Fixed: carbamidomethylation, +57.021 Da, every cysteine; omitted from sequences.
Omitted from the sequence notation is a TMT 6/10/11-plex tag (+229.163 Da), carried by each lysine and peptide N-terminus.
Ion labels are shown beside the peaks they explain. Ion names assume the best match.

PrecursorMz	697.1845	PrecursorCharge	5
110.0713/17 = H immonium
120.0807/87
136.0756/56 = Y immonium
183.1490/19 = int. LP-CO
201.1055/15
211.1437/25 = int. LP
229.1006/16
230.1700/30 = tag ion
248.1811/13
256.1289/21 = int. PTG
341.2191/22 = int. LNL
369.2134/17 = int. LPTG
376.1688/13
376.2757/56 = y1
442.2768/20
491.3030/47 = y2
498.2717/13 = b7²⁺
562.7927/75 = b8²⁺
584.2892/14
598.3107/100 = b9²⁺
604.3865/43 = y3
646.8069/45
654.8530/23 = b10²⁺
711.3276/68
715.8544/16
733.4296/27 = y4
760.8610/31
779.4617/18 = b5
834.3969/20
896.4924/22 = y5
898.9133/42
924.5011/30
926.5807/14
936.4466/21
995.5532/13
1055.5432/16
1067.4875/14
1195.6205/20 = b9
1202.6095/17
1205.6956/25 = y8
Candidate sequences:
- HLEGLSEEAIMELNLPTGIPIVYELDK | good
Precursor mass error: +0.9 ppm; Share of listed intensity explained: 57%; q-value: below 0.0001; From protein: Phosphoglycerate mutase 1 (Pgam1, Q9DBJ1); Precursor neutral mass: 3480.886 Da

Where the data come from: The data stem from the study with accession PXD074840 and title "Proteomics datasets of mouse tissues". Organism(s): Mus musculus. The peptides come from proteins digested with trypsin. Recorded with HCD fragmentation (instrument: Orbitrap Exploris 240).